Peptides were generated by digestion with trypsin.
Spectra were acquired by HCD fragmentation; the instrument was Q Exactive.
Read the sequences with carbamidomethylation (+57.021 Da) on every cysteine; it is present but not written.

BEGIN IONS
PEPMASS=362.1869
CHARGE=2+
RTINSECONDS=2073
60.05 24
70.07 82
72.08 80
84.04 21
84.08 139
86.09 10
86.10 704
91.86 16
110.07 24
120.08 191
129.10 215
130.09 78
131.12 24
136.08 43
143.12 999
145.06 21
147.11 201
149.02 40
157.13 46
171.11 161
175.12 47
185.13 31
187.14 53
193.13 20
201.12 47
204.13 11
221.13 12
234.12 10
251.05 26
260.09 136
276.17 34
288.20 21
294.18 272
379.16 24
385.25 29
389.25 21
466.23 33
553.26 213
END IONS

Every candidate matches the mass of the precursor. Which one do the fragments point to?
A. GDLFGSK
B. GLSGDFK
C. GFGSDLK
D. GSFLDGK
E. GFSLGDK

B, i.e. GLSGDFK. b and y ions matched to peaks: 1 for A, 5 for B, 1 for C, 3 for D and 1 for E.

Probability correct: 98%
Matched peaks: 147.11 -> y1, 294.18 -> y2, 466.23 -> y4, 553.26 -> y5, 171.11 -> b2, 129.10 -> y1-H2O, 130.09 -> y1-NH3, 276.17 -> y2-H2O, 143.12 -> a2, 145.06 -> int SG, 201.12 -> int LS, 260.09 -> int SGD, 60.05 -> imm(S), 84.08 -> imm(K-NH3), 86.10 -> imm(L/I), 120.08 -> imm(F)